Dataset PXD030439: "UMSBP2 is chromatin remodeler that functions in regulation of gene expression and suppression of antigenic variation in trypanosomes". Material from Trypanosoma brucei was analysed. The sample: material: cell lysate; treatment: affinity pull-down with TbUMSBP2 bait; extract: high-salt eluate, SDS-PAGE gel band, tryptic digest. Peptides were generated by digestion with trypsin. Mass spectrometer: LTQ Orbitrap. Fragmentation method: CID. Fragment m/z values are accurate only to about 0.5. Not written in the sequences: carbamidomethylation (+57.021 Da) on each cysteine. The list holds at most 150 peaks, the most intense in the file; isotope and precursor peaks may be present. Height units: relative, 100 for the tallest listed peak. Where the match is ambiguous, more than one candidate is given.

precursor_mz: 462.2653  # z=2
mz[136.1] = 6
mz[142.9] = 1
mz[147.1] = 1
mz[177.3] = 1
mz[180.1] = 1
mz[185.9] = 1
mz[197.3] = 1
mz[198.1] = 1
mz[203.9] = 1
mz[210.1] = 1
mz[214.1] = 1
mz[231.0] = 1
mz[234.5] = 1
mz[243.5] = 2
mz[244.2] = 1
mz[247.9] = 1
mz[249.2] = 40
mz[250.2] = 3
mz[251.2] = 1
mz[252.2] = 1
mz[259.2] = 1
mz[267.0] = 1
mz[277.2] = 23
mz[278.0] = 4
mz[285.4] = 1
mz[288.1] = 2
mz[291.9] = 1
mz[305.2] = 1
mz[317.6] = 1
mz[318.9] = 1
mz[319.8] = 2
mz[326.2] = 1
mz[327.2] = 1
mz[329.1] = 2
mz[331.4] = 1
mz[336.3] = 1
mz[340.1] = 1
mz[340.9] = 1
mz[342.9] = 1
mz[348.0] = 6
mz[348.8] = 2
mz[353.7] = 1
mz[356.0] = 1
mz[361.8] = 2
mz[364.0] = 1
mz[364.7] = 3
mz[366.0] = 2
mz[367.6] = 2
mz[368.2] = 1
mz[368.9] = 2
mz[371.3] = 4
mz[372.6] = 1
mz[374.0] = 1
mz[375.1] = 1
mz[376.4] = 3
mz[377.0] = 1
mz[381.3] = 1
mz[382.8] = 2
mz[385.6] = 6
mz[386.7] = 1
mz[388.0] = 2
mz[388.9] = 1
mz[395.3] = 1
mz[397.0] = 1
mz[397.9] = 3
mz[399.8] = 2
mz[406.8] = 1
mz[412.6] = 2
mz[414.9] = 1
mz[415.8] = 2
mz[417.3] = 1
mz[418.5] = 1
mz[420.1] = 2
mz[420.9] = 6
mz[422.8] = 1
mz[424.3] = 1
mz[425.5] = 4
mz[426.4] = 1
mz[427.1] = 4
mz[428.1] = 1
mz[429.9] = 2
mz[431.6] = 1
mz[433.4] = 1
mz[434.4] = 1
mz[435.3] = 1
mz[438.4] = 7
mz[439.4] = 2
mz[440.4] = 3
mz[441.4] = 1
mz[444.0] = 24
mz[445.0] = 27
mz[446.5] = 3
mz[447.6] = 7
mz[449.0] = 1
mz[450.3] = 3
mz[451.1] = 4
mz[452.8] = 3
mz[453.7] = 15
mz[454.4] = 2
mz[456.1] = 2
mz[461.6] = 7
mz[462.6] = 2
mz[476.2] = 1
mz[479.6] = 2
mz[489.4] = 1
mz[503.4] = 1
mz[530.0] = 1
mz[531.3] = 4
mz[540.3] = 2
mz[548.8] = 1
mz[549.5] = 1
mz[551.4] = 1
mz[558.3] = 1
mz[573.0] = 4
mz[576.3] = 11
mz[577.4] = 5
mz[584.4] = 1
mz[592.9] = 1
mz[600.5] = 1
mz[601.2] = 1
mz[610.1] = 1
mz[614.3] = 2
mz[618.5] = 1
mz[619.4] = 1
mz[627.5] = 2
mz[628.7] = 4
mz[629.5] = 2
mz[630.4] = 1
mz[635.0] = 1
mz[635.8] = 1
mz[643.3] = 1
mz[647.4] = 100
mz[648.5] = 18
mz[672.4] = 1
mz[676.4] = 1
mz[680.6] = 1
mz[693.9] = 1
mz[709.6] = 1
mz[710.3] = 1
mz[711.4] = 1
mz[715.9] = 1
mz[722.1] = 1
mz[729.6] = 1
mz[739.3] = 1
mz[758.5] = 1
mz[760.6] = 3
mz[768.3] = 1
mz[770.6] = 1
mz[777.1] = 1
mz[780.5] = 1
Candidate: YLASLAGTK, confident, 99%
Chemical formula: C42H70N10O13 | Theoretical neutral mass: 922.5124 Da | Error: +4.0 ppm | Explained intensity: 41% | Backbone bonds with an ion: 4 of 8 | Taxon: Trypanosoma brucei | Neutral mass: 922.516 Da
Assigned peaks: y4 = 376.4, y6 = 576.3, y7 = 647.4, y8 = 760.6, b2 = 277.2, a2 = 249.2, y6+i = 577.4, y7+i = 648.5